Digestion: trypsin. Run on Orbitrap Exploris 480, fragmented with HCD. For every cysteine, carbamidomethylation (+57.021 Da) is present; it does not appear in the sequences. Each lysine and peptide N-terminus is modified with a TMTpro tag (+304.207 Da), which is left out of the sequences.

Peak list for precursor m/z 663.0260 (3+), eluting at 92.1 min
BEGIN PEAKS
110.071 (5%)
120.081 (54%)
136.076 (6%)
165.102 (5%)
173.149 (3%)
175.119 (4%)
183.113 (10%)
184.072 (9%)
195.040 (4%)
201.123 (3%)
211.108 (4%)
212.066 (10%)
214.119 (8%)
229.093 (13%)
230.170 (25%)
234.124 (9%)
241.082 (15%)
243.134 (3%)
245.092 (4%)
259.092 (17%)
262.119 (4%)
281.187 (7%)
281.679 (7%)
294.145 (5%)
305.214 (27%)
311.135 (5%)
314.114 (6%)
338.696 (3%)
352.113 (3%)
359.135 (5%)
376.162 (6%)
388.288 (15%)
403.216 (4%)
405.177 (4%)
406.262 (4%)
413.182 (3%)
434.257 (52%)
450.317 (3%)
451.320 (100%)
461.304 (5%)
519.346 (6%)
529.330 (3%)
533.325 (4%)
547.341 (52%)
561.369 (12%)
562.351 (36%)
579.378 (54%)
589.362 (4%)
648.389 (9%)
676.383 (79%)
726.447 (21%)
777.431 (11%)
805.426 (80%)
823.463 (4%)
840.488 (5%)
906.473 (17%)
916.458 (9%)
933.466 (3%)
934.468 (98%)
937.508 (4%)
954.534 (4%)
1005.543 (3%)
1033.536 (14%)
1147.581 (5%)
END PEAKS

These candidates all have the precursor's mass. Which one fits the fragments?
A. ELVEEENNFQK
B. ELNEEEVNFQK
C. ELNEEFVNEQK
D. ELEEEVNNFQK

Answer: D
Tally of matched b and y ions: 9 for A, 7 for B, 4 for C and 12 for D.

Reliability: near certain, 99%
What each peak is:
120.081 → immonium F
214.119 → int VN
229.093 → int NN
234.124 → int NF-28
241.082 → int EE-18
243.134 → int LE
259.092 → int EE
262.119 → int NF
281.679 → y(2)-17^2+
305.214 → intact tag
376.162 → int NNF
406.262 → a(1)
434.257 → b(1)
451.320 → y(1)
519.346 → a(2)
529.330 → b(2)-18
547.341 → b(2)
561.369 → y(2)-18
562.351 → y(2)-17
579.378 → y(2)
648.389 → a(3)
676.383 → b(3)
726.447 → y(3)
777.431 → a(4)
805.426 → b(4)
823.463 → y(4)-17
840.488 → y(4)
906.473 → a(5)
916.458 → b(5)-18
934.468 → b(5)
937.508 → y(5)-17
954.534 → y(5)
1005.543 → a(6)
1033.536 → b(6)
1147.581 → b(7)